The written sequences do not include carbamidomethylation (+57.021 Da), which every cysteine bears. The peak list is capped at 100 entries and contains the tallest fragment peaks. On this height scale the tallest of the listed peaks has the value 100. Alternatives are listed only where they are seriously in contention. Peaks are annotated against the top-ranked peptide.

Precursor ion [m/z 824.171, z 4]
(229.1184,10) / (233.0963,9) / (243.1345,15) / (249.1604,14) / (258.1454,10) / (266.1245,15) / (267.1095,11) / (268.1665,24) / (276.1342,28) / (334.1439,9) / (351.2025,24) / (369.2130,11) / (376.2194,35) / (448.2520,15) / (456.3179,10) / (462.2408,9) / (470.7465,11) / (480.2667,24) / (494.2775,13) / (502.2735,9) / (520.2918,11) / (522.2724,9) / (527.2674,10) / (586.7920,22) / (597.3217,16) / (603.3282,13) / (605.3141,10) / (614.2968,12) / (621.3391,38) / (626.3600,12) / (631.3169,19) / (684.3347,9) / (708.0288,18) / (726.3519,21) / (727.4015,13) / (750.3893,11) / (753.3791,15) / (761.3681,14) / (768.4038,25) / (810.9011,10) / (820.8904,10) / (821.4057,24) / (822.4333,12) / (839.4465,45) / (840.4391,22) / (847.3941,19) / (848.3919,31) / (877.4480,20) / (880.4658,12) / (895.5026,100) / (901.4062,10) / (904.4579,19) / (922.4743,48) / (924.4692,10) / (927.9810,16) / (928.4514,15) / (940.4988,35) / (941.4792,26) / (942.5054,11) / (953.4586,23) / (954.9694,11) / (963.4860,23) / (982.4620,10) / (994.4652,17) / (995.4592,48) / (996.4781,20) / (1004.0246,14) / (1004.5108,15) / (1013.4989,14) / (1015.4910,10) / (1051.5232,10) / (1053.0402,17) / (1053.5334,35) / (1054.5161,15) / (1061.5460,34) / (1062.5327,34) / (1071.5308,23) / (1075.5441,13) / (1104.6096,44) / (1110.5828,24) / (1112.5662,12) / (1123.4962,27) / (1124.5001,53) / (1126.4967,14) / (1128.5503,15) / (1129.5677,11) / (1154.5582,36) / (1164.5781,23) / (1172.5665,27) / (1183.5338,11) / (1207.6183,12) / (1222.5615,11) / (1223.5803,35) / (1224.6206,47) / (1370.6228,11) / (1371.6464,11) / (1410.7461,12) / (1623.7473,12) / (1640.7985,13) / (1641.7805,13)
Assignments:
895.5026	y8
922.4743	b8-H2O
1224.6206	y11
839.4465	b7
621.3391	b5
1154.5582	b10-H2O
376.2194	y3
1053.5334	b9-H2O
940.4988	b8
1061.5460	y20++
1172.5665	b10
768.4038	b6
1110.5828	y10
268.1665	int PVA
963.4860	y18++
1071.5308	b9
586.7920	b10++
877.4480	y16++
708.0288	y20+++
1053.0402	y20-NH3++
927.9810	y17++
597.3217	int PVATID
243.1345	b2
1004.5108	y19-NH3++
1054.5161	b9-NH3
266.1245	int HQ
448.2520	y8++
1004.0246	y19-H2O++
1640.7985	y15
727.4015	y6
603.3282	b5-H2O
1207.6183	y11-NH3
626.3600	y5
1410.7461	y13
1623.7473	y15-NH3
750.3893	b6-H2O
470.7465	b8++
520.2918	int PATHI
954.9694	y18-NH3++
369.2130	int TPVA
820.8904	y15++
229.1184	int ID
258.1454	y2-NH3
527.2674	b9-H2O++
233.0963	int TM
334.1439	int TMT
462.2408	b8-NH3++
Suggested sequence: ELIHQFATMTPVATIDDSVNNTPATHITQK
Certainty: confident, 99%
Not ruled out: -
Modifications: none
Explained intensity: 51%
Backbone bonds with an ion: 18 of 29
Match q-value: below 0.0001
Order not shown by the fragments: E1-L2, I3-Q5, P11-V12, S18-V19, N21-T22, P23-A24, H26-I27, T28-K30
Likely also present: GFAFVEFSEEAGAQR (2+), giving b3 276.1342, y5 502.2735, b5 522.2724, y6 631.3169, y8 847.3941, y9 994.4652, y10 1123.4962

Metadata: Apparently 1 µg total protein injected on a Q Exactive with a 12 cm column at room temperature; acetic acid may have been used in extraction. Protease used: trypsin. The experiment used HCD for fragmentation.